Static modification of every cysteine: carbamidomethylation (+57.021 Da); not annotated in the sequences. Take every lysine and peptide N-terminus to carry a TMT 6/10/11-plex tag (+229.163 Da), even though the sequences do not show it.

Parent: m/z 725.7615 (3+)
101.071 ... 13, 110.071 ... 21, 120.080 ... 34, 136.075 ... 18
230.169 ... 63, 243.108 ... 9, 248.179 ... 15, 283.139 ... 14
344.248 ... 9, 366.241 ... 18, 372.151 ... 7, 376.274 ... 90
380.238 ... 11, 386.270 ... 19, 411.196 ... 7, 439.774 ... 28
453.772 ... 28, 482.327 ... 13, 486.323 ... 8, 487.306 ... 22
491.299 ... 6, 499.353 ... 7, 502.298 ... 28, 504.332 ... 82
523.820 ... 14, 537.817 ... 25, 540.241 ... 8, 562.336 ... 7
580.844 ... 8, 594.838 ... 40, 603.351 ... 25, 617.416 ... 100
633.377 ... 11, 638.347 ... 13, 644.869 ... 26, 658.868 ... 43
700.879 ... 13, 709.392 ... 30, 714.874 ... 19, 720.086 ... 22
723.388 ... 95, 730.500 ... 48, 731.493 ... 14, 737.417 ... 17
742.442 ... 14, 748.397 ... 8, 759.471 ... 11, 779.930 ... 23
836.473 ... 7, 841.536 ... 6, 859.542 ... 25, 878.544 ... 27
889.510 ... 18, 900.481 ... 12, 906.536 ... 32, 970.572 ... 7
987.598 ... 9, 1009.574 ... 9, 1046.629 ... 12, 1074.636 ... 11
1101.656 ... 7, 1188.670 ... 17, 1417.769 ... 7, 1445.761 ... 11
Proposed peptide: RIPYFPANQEILQK
Reliability: 0.99
Mass error: +0.4 ppm | Intensity explained: 78% | From protein: Adenylosuccinate synthetase isozyme 1 (ADSS1, A0A8V0Z059) | Position in protein: 382-395
Matched peaks:
101.071 ... 13 imm(Q), 110.071 ... 21 none, 120.080 ... 34 imm(F), 136.075 ... 18 imm(Y)
230.169 ... 63 intact tag, 243.108 ... 9 internal-NQ, 248.179 ... 15 none, 283.139 ... 14 internal-PAN
344.248 ... 9 none, 366.241 ... 18 none, 372.151 ... 7 internal-NQE, 376.274 ... 90 y1
380.238 ... 11 b4^2+, 386.270 ... 19 b1, 411.196 ... 7 internal-PANQ, 439.774 ... 28 none
453.772 ... 28 b5^2+, 482.327 ... 13 b2-NH3, 486.323 ... 8 y2-H2O, 487.306 ... 22 y2-NH3
491.299 ... 6 none, 499.353 ... 7 b2, 502.298 ... 28 b6^2+, 504.332 ... 82 y2
523.820 ... 14 none, 537.817 ... 25 b7^2+, 540.241 ... 8 internal-PANQE, 562.336 ... 7 none
580.844 ... 8 none, 594.838 ... 40 b8^2+, 603.351 ... 25 none, 617.416 ... 100 y3
633.377 ... 11 none, 638.347 ... 13 none, 644.869 ... 26 none, 658.868 ... 43 b9^2+
700.879 ... 13 none, 709.392 ... 30 none, 714.874 ... 19 b10-NH3^2+, 720.086 ... 22 prec-NH3^3+
723.388 ... 95 b10^2+, 730.500 ... 48 y4, 731.493 ... 14 none, 737.417 ... 17 none
742.442 ... 14 b4-NH3, 748.397 ... 8 none, 759.471 ... 11 b4, 779.930 ... 23 b11^2+
836.473 ... 7 b12^2+, 841.536 ... 6 y5-H2O, 859.542 ... 25 y5, 878.544 ... 27 a5
889.510 ... 18 b5-NH3, 900.481 ... 12 none, 906.536 ... 32 b5, 970.572 ... 7 y6-NH3
987.598 ... 9 y6, 1009.574 ... 9 none, 1046.629 ... 12 a7, 1074.636 ... 11 b7
1101.656 ... 7 none, 1188.670 ... 17 b8, 1417.769 ... 7 a10, 1445.761 ... 11 b10
Likely interfering peptide: GFGFVYFQNHDAADK (3+, m/z 725.37): 491.30 is y2, 562.34 is y3, 633.38 is y4, 638.35 is b4, 737.42 is b5, 748.40 is y5, 900.48 is b6

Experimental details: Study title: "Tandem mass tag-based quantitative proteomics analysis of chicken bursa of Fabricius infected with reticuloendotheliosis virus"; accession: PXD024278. Sample source (organism): Gallus gallus. Recorded for this sample: strain: specific-pathogen-free chicken; material: bursa of Fabricius; fraction: 5. The sample was digested using trypsin. Acquired on Q Exactive Plus with HCD.